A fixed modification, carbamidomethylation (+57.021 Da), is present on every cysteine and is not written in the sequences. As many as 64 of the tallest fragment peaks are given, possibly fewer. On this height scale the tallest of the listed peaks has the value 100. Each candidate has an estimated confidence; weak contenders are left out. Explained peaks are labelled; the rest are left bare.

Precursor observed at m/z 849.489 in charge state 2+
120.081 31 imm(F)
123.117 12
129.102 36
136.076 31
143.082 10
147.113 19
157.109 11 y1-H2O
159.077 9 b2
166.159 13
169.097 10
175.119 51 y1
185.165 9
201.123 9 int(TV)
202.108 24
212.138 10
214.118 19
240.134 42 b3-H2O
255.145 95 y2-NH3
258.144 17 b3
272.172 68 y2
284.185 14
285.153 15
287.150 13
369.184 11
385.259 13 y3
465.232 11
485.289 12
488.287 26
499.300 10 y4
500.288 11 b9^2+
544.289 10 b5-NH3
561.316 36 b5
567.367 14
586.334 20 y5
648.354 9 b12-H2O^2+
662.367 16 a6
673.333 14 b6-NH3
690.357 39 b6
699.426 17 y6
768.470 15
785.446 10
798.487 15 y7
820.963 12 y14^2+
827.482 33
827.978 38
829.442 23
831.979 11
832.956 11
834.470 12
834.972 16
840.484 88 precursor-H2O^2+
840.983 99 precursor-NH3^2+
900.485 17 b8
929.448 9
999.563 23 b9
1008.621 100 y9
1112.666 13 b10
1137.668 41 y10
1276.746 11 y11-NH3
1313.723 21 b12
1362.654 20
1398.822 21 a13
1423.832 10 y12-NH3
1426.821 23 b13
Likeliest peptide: GTVFREPIVISNIPR
Probability correct: 0.99
Modifications: none
Calculated monoisotopic mass: 1696.9624 Da
Matched intensity: 67%
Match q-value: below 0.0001
Organism: Ectocarpus siliculosus
Measured neutral mass: 1696.963 Da

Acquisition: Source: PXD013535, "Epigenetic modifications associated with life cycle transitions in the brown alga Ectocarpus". Sample from Ectocarpus siliculosus. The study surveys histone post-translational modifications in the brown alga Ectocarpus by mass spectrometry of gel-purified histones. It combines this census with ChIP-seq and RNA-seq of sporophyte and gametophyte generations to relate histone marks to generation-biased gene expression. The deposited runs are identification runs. Conditions of this sample: strain: Ec32; material: histones from isolated nuclei; extract: acid-extracted histones, SDS-PAGE gel band, protease digest. Proteins were proteolysed with trypsin. Recorded with HCD fragmentation (instrument: Q Exactive HF-X).